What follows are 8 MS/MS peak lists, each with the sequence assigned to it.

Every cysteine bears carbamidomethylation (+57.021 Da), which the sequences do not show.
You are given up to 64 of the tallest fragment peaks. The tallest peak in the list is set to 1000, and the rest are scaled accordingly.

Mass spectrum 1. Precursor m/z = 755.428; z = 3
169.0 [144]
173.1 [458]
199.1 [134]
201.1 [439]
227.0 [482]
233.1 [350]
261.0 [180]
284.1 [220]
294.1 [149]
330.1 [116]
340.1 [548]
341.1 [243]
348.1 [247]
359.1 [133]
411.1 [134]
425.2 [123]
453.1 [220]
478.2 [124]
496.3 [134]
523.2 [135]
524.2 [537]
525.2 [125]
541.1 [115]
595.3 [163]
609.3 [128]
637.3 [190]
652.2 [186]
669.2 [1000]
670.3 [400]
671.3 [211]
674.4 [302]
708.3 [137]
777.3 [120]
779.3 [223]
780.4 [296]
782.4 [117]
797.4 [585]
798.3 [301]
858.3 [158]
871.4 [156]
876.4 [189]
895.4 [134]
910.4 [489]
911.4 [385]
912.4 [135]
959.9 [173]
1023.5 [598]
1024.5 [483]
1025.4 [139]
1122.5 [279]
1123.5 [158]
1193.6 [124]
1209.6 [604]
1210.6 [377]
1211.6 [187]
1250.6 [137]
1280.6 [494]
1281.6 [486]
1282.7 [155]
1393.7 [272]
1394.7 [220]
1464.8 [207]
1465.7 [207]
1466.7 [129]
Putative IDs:
1) SLM[Oxidation]PEILALASVLIQPGRPDK, confident, 99%
PTMs: oxidation on M3
Cleavages seen: 12 of 20
Protein's organism: Trichodesmium erythraeum
Fragment ions:
669.2,y_6
1209.6,y_11
1023.5,y_9
797.4,y_7
1280.6,y_12
910.4,y_8
1281.6,y_12 isotope
1024.5,y_9 isotope
173.1,a_2
201.1,b_2
670.3,y_6 isotope
1210.6,y_11 isotope
780.4,y_15-H2O(2+) or y_7-NH3
1122.5,y_10
1393.7,y_13
348.1,b_3
779.3,y_7-H2O
1394.7,y_13 isotope
1465.7,y_14 isotope
1464.8,y_14
652.2,y_6-NH3
1123.5,y_10 isotope
871.4,b_8
359.1,y_3
782.4,b_7-H2O
330.1,b_3-H2O

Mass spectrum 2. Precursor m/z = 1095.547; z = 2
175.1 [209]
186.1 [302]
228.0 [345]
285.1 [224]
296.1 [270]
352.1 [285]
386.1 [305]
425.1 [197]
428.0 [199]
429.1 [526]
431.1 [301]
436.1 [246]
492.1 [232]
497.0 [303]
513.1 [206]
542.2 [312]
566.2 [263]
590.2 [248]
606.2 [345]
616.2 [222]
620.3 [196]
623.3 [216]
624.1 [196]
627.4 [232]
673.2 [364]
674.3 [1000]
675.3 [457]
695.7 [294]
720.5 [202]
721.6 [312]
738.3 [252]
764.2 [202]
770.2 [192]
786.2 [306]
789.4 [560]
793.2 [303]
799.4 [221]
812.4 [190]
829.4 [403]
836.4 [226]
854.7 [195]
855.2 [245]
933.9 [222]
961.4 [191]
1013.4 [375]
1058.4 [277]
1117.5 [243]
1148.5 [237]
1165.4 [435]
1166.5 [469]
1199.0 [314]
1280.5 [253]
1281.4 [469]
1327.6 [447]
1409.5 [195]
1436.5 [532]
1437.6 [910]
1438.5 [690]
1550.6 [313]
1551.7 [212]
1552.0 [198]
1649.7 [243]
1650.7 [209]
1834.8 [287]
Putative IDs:
1) VGAEGQVIGVDFNDDMLALAR, fairly confident, 90%
PTMs: none
Cleavages seen: 8 of 20
Protein's organism: Trichodesmium erythraeum
Fragment ions:
674.3,y_6
789.4,y_7
1436.5,y_13
675.3,y_6 isotope
1165.4,y_10
228.0,b_3
542.2,b_6
386.1,a_5
793.2,b_9-H2O
1280.5,y_11
1148.5,y_10-NH3
623.3,b_7-H2O
175.1,y_1

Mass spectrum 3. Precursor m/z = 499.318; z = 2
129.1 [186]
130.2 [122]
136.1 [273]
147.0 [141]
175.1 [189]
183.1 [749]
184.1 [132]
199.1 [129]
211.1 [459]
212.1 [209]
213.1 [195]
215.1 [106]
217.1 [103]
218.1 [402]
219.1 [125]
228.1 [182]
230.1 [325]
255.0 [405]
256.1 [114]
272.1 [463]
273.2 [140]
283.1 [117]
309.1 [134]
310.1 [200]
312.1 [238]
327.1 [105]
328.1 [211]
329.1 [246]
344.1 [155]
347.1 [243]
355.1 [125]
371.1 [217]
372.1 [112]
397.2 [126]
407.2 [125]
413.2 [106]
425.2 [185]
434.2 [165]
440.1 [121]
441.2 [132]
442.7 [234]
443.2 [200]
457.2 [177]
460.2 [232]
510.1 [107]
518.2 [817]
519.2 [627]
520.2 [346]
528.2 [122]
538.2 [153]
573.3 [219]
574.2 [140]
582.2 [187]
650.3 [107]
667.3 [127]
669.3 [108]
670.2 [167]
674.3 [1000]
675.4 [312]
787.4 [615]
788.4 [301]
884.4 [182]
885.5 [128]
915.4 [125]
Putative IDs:
1) LPLTLIEAK, confident, 99%
PTMs: none
Cleavages seen: 8 of 8
Protein's organism: Trichodesmium erythraeum
Fragment ions:
674.3,y_6
183.1,a_2
787.4,y_7
211.1,b_2
218.1,y_2
675.4,y_6 isotope
788.4,y_7 isotope
329.1,y_3-H2O
347.1,y_3
442.7,y_8(2+)
460.2,y_4
573.3,y_5
129.1,y_1-H2O
425.2,b_4
884.4,y_8
538.2,b_5
147.0,y_1
885.5,y_8 isotope
407.2,b_4-H2O

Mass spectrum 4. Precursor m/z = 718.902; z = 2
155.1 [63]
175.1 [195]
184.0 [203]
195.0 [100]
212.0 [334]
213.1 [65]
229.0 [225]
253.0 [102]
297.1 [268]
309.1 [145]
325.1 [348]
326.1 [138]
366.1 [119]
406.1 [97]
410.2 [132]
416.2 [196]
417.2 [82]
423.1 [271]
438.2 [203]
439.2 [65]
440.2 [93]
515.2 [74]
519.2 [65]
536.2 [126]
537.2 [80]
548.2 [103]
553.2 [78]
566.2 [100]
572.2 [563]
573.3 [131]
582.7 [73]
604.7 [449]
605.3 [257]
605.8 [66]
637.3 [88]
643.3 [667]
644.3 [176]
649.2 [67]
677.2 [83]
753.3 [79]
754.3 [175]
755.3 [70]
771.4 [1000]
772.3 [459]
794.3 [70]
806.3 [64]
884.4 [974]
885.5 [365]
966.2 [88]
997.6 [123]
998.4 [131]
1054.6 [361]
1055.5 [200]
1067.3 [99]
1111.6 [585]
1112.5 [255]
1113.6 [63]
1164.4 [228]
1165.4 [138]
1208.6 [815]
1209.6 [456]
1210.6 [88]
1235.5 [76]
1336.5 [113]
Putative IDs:
1) NNPGGLLQAGVGIAR, confident, 99%
PTMs: none
Cleavages seen: 11 of 14
Protein's organism: Trichodesmium erythraeum
Fragment ions:
771.4,y_8
884.4,y_9
1208.6,y_13
643.3,y_7
1111.6,y_12
572.2,y_6
772.3,y_8 isotope
1209.6,y_13 isotope
604.7,y_13(2+)
885.5,y_9 isotope
1054.6,y_11
212.0,b_2-NH3
423.1,b_5-NH3
1112.5,y_12 isotope
229.0,b_2
1055.5,y_11 isotope
416.2,y_4
175.1,y_1
644.3,y_7 isotope
754.3,y_8-NH3
309.1,b_3-NH3
326.1,b_3
573.3,y_6 isotope
536.2,b_6-NH3
997.6,y_10
366.1,b_4-NH3
440.2,b_5
753.3,y_8-H2O
553.2,b_6
515.2,y_5
755.3,y_8-NH3 isotope
794.3,b_8
649.2,b_7-NH3

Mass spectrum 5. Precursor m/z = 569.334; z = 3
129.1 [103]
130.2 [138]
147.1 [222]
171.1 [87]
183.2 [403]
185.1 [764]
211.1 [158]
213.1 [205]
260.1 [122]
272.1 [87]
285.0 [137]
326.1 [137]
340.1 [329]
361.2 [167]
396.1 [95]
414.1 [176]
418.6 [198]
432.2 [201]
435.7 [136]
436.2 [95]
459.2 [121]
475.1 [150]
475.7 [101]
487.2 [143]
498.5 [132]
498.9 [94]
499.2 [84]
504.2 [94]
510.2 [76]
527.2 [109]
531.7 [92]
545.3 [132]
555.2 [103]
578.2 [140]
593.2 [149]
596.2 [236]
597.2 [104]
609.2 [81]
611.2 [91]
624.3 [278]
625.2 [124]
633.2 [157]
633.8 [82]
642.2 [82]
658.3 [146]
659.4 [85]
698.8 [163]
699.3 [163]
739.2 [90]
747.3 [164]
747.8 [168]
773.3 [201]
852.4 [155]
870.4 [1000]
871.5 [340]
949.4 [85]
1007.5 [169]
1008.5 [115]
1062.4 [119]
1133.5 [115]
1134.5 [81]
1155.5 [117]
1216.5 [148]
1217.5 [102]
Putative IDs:
1) VIPIEFHPDILATLK, confident, 99%
PTMs: none
Cleavages seen: 13 of 14
Protein's organism: Trichodesmium erythraeum
Fragment ions:
870.4,y_8
185.1,a_2
871.5,y_8 isotope
147.1,y_1
213.1,b_2
432.2,y_4
773.3,y_7
418.6,b_7(2+)
1007.5,y_9
747.8,y_13(2+)
361.2,y_3
698.8,y_12(2+)
658.3,y_6
578.2,y_10(2+)
435.7,y_8(2+)
545.3,y_5
260.1,y_2
1008.5,y_9 isotope
498.9,y_13(3+)
504.2,y_9(2+)
642.2,y_11(2+)

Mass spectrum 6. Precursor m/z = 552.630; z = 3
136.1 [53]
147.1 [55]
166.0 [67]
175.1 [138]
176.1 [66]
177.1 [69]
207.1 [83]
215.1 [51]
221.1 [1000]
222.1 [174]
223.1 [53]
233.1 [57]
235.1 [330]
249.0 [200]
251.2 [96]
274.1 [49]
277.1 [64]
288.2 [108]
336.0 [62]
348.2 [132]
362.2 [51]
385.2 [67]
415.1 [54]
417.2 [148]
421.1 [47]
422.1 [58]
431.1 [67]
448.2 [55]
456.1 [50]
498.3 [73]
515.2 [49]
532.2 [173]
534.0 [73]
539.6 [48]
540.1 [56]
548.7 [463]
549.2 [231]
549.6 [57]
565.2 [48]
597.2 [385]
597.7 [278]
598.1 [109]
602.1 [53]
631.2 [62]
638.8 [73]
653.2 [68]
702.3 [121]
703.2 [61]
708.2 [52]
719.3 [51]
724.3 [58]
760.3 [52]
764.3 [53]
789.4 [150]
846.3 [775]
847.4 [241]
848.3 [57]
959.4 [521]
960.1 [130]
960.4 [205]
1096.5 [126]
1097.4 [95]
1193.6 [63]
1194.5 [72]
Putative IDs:
1) TFLTPHLGSAVDEIR, confident, 99%
PTMs: none
Cleavages seen: 13 of 14
Protein's organism: Trichodesmium erythraeum
Fragment ions:
221.1,a_2
846.3,y_8
959.4,y_9
548.7,y_10(2+)
597.2,y_11(2+)
847.4,y_8 isotope
249.0,b_2
532.2,y_4
789.4,y_7
417.2,y_3
175.1,y_1
1096.5,y_10
702.3,y_6
288.2,y_2
1097.4,y_10 isotope
638.8,y_12-H2O(2+)
1193.6,y_11
631.2,y_5
703.2,y_6 isotope
362.2,b_3
515.2,y_4-NH3

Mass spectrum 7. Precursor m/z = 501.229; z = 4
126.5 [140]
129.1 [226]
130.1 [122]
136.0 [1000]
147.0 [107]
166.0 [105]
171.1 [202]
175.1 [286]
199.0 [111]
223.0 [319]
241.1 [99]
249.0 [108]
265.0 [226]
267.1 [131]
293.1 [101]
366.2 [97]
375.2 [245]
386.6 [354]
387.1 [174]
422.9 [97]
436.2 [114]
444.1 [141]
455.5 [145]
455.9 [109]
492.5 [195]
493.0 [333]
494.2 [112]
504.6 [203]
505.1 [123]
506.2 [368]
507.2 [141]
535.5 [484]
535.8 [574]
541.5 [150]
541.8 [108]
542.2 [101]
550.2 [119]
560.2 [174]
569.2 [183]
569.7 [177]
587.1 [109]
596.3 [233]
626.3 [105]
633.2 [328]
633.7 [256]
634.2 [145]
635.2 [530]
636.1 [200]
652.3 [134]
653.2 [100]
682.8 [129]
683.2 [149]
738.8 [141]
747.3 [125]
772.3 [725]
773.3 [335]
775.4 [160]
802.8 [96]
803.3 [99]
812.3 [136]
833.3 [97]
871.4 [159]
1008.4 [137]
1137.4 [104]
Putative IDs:
1) ESYEEVKEHVHEMAER, confident, 99%
PTMs: none
Cleavages seen: 12 of 15
Protein's organism: Trichodesmium erythraeum
Fragment ions:
136.0,immonium Y
772.3,y_6
635.2,y_5
506.2,y_4
386.6,y_6(2+)
773.3,y_6 isotope
633.2,y_10(2+)
175.1,y_1
375.2,y_3
504.6,y_8(2+)
636.1,y_5 isotope
569.2,y_9(2+)
871.4,y_7
507.2,y_4 isotope
1008.4,y_8
682.8,y_11(2+)
747.3,y_12(2+)
436.2,y_7(2+)
199.0,b_2-H2O
541.8,y_13(3+)
1137.4,y_9

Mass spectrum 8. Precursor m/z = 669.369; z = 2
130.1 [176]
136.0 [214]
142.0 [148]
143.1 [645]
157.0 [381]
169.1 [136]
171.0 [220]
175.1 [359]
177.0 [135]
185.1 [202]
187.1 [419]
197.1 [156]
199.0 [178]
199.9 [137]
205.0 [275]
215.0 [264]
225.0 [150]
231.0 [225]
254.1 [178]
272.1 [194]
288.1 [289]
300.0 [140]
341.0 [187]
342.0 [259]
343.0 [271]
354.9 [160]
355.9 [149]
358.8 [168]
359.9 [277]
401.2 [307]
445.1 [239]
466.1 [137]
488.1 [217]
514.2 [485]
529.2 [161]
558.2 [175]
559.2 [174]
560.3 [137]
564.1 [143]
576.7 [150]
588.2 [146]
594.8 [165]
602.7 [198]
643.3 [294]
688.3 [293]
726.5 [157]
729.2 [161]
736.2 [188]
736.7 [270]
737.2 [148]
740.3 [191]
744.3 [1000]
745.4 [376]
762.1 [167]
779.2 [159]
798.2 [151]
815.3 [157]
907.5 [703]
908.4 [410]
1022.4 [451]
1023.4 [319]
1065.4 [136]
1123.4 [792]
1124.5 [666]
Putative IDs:
1) LTTDYTEILLR, confident, 99%
PTMs: none
Cleavages seen: 8 of 10
Protein's organism: Trichodesmium erythraeum
Fragment ions:
744.3,y_6
1123.4,y_9
907.5,y_7
1124.5,y_9 isotope
514.2,y_4
1022.4,y_8
187.1,a_2
908.4,y_7 isotope
157.0,y_1-H2O
745.4,y_6 isotope
175.1,y_1
1023.4,y_8 isotope
401.2,y_3
643.3,y_5
288.1,y_2 or a_3
215.0,b_2
136.0,immonium Y
197.1,b_2-H2O

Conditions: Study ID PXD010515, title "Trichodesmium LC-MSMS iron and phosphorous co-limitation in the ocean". Sample: Trichodesmium erythraeum IMS101. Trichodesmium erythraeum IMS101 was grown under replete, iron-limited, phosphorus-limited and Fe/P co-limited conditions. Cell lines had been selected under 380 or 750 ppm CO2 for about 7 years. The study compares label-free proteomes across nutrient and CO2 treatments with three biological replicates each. Conditions of this sample: strain: IMS101. Peptides were produced with trypsin as the protease. Source instrument: Orbitrap Fusion. Low-resolution MS/MS; allow 0.5 m/z on fragment masses.